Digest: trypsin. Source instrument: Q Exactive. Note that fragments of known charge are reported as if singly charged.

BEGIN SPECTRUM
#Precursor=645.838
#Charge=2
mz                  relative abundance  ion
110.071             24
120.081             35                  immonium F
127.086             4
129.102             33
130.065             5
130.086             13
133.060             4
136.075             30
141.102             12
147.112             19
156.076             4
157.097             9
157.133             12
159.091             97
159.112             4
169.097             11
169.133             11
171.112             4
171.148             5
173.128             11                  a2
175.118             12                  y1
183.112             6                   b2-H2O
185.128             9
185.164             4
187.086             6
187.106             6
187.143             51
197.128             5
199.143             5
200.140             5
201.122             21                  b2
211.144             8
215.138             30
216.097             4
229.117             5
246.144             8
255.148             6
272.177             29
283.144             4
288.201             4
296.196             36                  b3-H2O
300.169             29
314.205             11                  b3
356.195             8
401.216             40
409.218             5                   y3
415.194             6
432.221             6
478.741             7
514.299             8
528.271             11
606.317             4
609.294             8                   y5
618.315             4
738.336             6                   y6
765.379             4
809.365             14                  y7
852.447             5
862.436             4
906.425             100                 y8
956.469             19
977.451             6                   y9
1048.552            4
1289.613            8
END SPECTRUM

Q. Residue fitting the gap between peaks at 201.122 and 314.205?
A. The peaks are 113.083 apart, matching leucine or isoleucine (L/I) with residue mass 113.084.

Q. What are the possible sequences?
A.
* LSLAPAEAEFSR | confident

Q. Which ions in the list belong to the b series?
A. b2 and b3.